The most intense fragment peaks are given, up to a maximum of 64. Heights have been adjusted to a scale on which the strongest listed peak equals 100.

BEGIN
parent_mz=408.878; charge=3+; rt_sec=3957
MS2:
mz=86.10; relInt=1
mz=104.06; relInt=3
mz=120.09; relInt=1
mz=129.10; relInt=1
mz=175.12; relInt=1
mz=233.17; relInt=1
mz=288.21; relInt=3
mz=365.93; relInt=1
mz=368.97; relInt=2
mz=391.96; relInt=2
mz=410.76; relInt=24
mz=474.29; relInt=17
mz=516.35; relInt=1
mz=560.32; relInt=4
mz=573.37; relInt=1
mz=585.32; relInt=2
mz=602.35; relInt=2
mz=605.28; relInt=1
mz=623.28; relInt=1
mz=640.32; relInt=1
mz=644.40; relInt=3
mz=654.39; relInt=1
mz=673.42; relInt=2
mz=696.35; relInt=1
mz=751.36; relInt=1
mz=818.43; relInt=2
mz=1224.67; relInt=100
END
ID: MKFSEQWLR
Conf.: 0.99
Elemental formula: C56H85N15O14S
Explained intensity: 19%
Bonds covered: 5 of 8
Protein's organism: Pseudomonas fluorescens
Neutral mass: 1223.612 Da
Residues the ladder does not order: M1-F3, S4-E5
Fragment assignments: 175.12 = y1 +R, 288.21 = y2 +L, 474.29 = y3 +W, 602.35 = y4 +Q, 818.43 = y6 +SE, 751.36 = b6, 585.32 = y4-NH3, 605.28 = b5-H2O, 86.10 = immonium L/I, 104.06 = immonium M, 120.09 = immonium F

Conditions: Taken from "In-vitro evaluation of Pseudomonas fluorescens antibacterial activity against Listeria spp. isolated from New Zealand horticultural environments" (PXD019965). Derived from Pseudomonas fluorescens. Pseudomonas fluorescens isolates from an apple packhouse that inhibit Listeria on solid media were profiled by whole-cell lysate proteomics to compare secretion system proteins, especially the type VI secretion system, among strains. Four strains were analysed. Experimental condition: material: cells; medium: BHI broth; time: 24 h growth; extract: whole-cell lysate, tryptic digest. The sample was digested using trypsin. The data come from TripleTOF 6600.